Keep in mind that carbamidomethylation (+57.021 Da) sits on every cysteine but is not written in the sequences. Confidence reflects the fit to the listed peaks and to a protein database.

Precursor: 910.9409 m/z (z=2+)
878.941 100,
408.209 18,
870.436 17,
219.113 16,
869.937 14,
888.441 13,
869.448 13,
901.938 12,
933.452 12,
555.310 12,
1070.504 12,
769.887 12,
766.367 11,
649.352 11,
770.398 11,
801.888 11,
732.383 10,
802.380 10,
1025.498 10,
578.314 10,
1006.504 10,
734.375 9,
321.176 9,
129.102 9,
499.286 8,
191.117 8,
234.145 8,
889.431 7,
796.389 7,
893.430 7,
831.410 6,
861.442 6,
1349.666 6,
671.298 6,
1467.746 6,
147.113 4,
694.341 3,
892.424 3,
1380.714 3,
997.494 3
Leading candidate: FAASGGFLHHM[Oxidation]AGLSSSK [99%]
Elemental formula: C80H121N23O24S; Calculated mass: 1819.8676 Da; Precursor error: -0.2 ppm; Intensity explained: 71%; Source protein: Polymerase delta-interacting protein 3 (POLDIP3, Q9BY77); Position in protein: 201-218; Protein's organism: Homo sapiens; Stretches of unproven order: F1-A2, S4-G5, G6-L8, G13-L14
Labelled peaks:
* 129.102 = y1-H2O
* 147.113 = y1
* 191.117 = a2
* 219.113 = b2
* 234.145 = y2
* 321.176 = y3
* 408.209 = y4
* 578.314 = y6
* 649.352 = y7
* 694.341 = y13^2
* 734.375 = y15-CH4SO^2
* 766.367 = y15^2
* 769.887 = y16-CH4SO^2
* 796.389 = y8
* 801.888 = y16^2
* 869.448 = y9-CH4SO
* 878.941 = parent-CH4SO^2
* 888.441 = b9
* 901.938 = parent-H2O^2
* 933.452 = y9
* 997.494 = a10
* 1006.504 = y10-CH4SO
* 1025.498 = b10
* 1070.504 = y10

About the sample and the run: The sample was obtained from Homo sapiens. Conditions of this sample: method: label-free. Protein cleavage by trypsin. The peptide ions were fragmented by HCD.